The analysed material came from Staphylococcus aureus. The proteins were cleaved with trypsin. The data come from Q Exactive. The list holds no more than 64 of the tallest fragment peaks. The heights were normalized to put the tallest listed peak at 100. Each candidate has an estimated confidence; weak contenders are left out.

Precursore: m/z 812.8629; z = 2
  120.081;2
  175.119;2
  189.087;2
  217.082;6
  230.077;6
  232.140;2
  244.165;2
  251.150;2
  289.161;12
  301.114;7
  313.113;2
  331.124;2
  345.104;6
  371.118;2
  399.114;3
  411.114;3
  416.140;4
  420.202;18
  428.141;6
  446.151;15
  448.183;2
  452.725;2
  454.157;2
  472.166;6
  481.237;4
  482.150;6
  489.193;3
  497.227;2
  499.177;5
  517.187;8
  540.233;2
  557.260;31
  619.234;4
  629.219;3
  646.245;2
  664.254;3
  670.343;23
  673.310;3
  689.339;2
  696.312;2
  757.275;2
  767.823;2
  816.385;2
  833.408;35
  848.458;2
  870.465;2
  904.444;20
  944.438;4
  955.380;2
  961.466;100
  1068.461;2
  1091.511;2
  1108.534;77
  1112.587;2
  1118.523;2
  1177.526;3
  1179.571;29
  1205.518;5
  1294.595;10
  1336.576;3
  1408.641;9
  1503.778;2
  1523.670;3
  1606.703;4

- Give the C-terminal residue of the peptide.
  Arginine, symbol R.

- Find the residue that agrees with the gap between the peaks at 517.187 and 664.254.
  Difference 147.067, in line with phenylalanine (F) (residue mass 147.068).

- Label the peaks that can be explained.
  175.119 y1 +R, 232.140 y2 +G, 289.161 y3 +G, 420.202 y4 +M, 557.260 y5 +H, 670.343 y6 +L, 833.408 y7 +Y, 904.444 y8 +A, 452.725 y8²⁺, 961.466 y9 +G, 481.237 y9²⁺, 1108.534 y10 +F, 1179.571 y11 +A, 1294.595 y12 +D, 1408.641 y13 +N, 1523.670 y14 +D, 217.082 b2 +TD, 331.124 b3 +N, 446.151 b4 +D, 517.187 b5 +A, 664.254 b6 +F, 955.380 b9 +GAY, 1068.461 b10 +L, 1205.518 b11 +H, 540.233 y5-NH3, 816.385 y7-NH3, 944.438 y9-NH3, 1091.511 y10-NH3, 696.312 y13-NH3²⁺, 313.113 b3-H2O, 428.141 b4-H2O, 499.177 b5-H2O, 646.245 b6-H2O, 189.087 a2, 489.193 a5, 1177.526 a11, 230.077 int. DN, 251.150 int. LH, 301.114 int. NDA, 345.104 int. DND, 416.140 int. DNDA, 448.183 int. NDAF, 120.081 Imm-F

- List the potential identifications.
  TDNDAFGAYLHMGGR
Estimated probability: 0.99
Alternatives: n/a

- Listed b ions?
  b2, b3, b4, b5, b6, b9, b10 and b11.

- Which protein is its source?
  Elongation factor Ts (tsf, P64054), residues 148 to 162.

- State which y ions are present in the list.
  y1, y2, y3, y4, y5, y6, y7, y8, y9, y10, y11, y12, y13 and y14.